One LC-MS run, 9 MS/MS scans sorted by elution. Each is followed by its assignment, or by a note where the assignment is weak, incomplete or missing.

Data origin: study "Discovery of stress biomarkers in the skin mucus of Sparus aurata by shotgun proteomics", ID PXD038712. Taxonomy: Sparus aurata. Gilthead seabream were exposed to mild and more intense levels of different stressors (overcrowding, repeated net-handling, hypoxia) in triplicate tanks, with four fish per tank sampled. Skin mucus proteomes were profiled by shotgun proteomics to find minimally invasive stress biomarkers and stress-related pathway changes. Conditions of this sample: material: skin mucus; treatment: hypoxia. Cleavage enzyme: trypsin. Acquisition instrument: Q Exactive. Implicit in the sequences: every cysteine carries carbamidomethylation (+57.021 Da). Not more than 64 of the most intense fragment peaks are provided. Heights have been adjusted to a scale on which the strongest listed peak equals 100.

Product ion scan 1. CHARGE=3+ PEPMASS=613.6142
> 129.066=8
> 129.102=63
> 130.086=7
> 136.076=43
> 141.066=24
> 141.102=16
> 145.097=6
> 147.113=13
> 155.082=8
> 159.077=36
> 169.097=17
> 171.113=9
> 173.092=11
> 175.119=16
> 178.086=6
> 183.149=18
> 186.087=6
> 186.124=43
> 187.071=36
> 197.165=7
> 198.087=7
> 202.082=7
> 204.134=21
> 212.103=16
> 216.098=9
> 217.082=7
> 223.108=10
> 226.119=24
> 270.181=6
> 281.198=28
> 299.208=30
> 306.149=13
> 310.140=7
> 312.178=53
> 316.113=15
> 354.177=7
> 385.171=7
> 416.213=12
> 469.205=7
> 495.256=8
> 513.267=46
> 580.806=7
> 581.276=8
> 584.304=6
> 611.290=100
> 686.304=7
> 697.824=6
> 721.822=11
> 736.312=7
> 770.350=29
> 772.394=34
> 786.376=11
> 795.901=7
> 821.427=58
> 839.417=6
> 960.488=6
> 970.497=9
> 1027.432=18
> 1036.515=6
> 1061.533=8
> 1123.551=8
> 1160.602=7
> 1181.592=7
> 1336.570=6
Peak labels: nothing assigned
Peptide: no reliable match

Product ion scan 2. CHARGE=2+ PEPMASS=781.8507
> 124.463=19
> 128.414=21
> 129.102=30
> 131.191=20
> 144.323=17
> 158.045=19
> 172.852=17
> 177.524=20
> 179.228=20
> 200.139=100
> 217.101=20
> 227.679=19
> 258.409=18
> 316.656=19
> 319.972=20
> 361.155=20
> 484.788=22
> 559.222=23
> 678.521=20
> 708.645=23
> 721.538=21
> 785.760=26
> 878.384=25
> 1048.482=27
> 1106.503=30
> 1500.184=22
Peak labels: nothing assigned
Peptide: no confident match

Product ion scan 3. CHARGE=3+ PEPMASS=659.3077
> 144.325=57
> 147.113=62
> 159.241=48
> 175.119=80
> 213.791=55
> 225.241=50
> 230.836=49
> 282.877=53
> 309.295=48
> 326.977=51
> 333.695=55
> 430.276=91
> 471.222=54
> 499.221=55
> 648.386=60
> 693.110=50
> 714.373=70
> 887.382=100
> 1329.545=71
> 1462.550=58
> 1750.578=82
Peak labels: nothing assigned
Peptide: unidentified

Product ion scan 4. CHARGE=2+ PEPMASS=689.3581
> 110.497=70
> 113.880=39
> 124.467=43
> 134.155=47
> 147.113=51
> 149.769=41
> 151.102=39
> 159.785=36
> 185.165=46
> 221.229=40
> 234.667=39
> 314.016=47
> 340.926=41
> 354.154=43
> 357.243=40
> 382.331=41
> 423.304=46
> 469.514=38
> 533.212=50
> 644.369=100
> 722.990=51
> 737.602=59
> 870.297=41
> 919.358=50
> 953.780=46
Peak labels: nothing assigned
Peptide: no confident match

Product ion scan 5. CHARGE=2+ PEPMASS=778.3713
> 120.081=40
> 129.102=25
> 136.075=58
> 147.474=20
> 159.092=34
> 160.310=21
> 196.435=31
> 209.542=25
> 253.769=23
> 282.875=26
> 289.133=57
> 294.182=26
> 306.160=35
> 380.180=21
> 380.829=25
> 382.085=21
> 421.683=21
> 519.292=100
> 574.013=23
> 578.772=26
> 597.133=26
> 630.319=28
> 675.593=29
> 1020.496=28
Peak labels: nothing assigned
Peptide: unassigned

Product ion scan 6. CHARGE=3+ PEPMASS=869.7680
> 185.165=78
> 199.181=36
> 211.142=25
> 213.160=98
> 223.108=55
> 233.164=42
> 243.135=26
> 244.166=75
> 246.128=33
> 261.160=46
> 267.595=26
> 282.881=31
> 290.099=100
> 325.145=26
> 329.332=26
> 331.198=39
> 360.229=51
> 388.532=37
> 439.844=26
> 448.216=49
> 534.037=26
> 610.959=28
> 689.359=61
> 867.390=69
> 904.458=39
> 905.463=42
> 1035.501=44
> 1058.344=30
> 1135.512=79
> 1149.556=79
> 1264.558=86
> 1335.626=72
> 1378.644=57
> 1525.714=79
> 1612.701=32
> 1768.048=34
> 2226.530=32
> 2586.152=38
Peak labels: nothing assigned
Peptide: unidentified

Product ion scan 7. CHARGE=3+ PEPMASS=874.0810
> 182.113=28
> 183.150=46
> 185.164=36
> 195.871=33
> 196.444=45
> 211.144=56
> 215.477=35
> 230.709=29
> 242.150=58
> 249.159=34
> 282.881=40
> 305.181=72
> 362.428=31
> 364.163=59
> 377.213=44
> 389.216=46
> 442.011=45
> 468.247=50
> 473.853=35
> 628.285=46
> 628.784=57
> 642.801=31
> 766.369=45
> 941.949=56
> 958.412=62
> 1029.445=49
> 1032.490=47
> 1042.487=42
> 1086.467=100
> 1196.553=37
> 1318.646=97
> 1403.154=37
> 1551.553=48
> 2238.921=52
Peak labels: y3 (305.18); y4 (468.25); y9 (958.41); y10 (1029.45); y11 (1086.47); y13^2+ (628.78); b2 (242.15); b3 (389.22)
Peptide: LQFVDM(ox)ATGSLGQGLGAACGMAYTGK (prob. 0.90)
Chemical formula: C111H178N30O37S3; Bonds covered: 8 of 25; Taxon: Sparus aurata

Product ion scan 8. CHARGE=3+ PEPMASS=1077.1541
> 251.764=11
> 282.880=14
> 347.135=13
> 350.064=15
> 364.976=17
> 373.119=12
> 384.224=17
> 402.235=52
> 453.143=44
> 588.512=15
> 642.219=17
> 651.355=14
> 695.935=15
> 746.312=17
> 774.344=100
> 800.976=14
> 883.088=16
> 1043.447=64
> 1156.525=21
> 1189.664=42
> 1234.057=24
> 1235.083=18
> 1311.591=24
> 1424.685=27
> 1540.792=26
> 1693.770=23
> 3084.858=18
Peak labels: nothing assigned
Peptide: none found

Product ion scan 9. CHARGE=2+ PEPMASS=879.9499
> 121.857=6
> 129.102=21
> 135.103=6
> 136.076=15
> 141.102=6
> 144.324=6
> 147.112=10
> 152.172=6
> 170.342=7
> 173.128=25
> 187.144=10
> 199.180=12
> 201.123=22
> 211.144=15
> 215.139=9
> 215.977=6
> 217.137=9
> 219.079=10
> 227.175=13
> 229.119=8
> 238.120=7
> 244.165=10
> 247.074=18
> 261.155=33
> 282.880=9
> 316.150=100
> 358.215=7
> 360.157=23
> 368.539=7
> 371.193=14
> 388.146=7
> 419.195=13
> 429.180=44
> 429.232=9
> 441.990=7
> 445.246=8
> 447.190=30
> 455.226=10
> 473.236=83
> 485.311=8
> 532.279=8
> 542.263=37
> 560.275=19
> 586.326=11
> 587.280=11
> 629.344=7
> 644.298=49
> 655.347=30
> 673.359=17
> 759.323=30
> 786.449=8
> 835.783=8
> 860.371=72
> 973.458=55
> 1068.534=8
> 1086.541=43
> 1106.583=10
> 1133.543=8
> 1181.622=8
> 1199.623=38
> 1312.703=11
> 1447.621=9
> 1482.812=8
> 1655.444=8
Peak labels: y9 (1086.54); y10 (1199.62); y11 (1312.70); b2 (219.08); b4 (447.19); b5 (560.28); b6 (673.36); y9-18 (1068.53); y10-18 (1181.62); b4-18 (429.18); b5-18 (542.26); b6-18 (655.35); a4 (419.20); a5 (532.28)
Peptide: M(ox)ALDILAFM(ox)GTFQLR (prob. 0.70)